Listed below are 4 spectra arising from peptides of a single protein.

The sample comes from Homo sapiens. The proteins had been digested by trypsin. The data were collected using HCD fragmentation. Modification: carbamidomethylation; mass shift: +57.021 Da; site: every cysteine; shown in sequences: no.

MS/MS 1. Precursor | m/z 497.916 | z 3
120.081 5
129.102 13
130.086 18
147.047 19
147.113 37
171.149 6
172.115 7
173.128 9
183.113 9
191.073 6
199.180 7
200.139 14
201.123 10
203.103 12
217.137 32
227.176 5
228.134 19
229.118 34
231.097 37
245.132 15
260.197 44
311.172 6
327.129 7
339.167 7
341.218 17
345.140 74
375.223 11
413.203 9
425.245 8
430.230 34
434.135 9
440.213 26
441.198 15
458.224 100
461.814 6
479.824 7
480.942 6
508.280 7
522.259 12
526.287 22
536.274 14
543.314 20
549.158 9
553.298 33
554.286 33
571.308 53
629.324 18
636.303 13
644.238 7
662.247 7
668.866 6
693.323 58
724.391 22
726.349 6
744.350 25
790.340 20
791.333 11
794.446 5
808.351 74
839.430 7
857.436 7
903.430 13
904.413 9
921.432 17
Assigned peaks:
y1-H2O: 129.102
y1-NH3: 130.086
y1: 147.113
internal-LL-CO: 199.180
internal-NL-CO: 200.139
internal-LD-CO: 201.123
a2: 203.103
internal-LL: 227.176
internal-NL: 228.134
internal-LD: 229.118
b2: 231.097
y2: 260.197
b3-H2O: 327.129
internal-NLL: 341.218
b3: 345.140
y3: 375.223
a4: 430.230
internal-DGNM(+15.99): 434.135
b4-H2O: 440.213
b4-NH3: 441.198
b4: 458.224
y4: 522.259
a5: 543.314
b5-H2O: 553.298
b5-NH3: 554.286
b5: 571.308
y6-CH4SO: 629.324
y5: 636.303
y6: 693.323
y7-CH4SO: 744.350
y7-H2O: 790.340
y7: 808.351
y8-CH4SO: 857.436
y8-H2O: 903.430
y8-NH3: 904.413
y8: 921.432
ID: TENLLLDGNM(+15.99)DIK
Conf.: 0.99
Other contenders: none in contention

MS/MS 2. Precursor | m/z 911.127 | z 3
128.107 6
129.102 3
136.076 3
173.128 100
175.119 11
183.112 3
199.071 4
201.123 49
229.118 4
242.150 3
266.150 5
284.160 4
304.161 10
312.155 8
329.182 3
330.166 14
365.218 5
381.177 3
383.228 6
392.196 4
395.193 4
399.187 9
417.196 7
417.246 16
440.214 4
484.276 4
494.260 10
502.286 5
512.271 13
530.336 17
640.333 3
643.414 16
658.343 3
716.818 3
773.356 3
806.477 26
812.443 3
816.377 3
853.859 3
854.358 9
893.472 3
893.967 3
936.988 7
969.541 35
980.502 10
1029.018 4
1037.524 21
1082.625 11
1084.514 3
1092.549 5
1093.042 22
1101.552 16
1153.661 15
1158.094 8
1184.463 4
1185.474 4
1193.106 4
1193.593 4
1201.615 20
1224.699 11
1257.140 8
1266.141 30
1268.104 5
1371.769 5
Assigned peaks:
immonium Y: 136.076
a2: 173.128
y1: 175.119
b2-H2O: 183.112
b2: 201.123
internal-VE: 229.118
internal-LQ: 242.150
y2: 304.161
b3-H2O: 312.155
internal-SLQ: 329.182
b3: 330.166
b4-H2O: 399.187
b4: 417.196
y3: 417.246
b5-H2O: 512.271
b6-H2O: 640.333
y5: 643.414
b6: 658.343
y6: 806.477
b15-H2O(2+): 816.377
y14(2+): 893.472
y14(2+) M+1: 893.967
y15(2+): 936.988
y7: 969.541
y16(2+): 980.502
y17-NH3(2+): 1029.018
y17(2+): 1037.524
y8: 1082.625
y18-H2O(2+): 1092.549
y18-NH3(2+): 1093.042
y18(2+): 1101.552
y9: 1153.661
y19(2+): 1158.094
y20-NH3(2+): 1193.106
y20(2+): 1201.615
y10: 1224.699
y21(2+): 1266.141
y11: 1371.769
ID: TVESLQNSSYNHFAAIYYLLLER
Conf.: 0.99
Other contenders: none in contention

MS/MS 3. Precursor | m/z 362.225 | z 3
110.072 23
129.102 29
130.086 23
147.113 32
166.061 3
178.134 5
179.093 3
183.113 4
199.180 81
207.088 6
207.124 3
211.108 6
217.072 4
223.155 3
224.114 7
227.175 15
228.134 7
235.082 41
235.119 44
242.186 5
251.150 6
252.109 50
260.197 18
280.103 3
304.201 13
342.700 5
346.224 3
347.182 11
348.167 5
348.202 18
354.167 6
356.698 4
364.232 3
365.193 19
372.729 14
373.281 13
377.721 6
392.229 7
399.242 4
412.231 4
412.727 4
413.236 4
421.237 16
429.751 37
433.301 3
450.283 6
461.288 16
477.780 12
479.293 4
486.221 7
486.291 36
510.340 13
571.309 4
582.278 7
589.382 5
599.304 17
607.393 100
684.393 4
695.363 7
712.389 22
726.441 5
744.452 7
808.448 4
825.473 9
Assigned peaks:
immonium H: 110.072
y1-H2O: 129.102
y1-NH3: 130.086
y1: 147.113
a2: 199.180
internal-HP-CO: 207.124
internal-HI-CO: 223.155
internal-NH-CO: 224.114
b2: 227.175
internal-LN: 228.134
internal-HP: 235.119
y2-H2O: 242.186
internal-HI: 251.150
internal-NH: 252.109
y2: 260.197
y5(2+): 304.201
internal-PHI: 348.202
b6(2+): 356.698
internal-HII: 364.232
internal-LNH: 365.193
y6(2+): 372.729
y3: 373.281
b7(2+): 413.236
y7-NH3(2+): 421.237
y7(2+): 429.751
internal-PHII: 461.288
y8-NH3(2+): 477.780
internal-NHPH: 486.221
y8(2+): 486.291
y4: 510.340
y5: 607.393
a6: 684.393
b6-NH3: 695.363
b6: 712.389
y6: 744.452
b7-NH3: 808.448
b7: 825.473
ID: LLNHPHIIK
Conf.: 0.99
Other contenders: none in contention

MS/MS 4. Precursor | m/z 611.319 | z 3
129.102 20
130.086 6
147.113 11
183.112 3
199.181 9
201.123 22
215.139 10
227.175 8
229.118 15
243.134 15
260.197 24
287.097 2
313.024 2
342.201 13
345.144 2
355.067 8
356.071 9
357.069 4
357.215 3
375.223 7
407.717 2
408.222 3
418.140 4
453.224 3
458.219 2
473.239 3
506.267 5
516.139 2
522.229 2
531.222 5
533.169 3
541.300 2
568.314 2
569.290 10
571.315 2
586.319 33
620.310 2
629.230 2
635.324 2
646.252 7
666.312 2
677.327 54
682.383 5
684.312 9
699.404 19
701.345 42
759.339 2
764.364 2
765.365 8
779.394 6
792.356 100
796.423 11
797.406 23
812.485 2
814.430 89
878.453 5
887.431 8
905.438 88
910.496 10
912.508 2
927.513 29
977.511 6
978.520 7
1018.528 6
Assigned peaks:
y1-H2O: 129.102
y1-NH3: 130.086
y1: 147.113
internal-LL-CO: 199.181
a2: 201.123
internal-LL: 227.175
b2: 229.118
y2: 260.197
internal-DGN: 287.097
internal-LLD: 342.201
b3: 357.215
y3: 375.223
b7(2+): 407.717
internal-DGNM: 418.140
y8(2+): 453.224
y4: 506.267
b5-H2O: 569.290
y5: 620.310
y6: 677.327
b6: 701.345
y7: 792.356
b7-H2O: 796.423
b7-NH3: 797.406
b7: 814.430
y8-H2O: 887.431
y8: 905.438
b8: 927.513
y9: 1018.528
ID: DLKTENLLLDGNMDIK
Conf.: 0.99
Other contenders: none in contention

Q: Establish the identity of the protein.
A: Serine/threonine-protein kinase SIK1 (SIK1, P57059).

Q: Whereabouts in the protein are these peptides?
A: LLNHPHIIK (80-88), DLKTENLLLDGNMDIK (149-164), TENLLLDGNMDIK (152-164), TVESLQNSSYNHFAAIYYLLLER (322-344).

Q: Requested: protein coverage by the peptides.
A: The protein has 783 residues and they cover 48 of them (6%).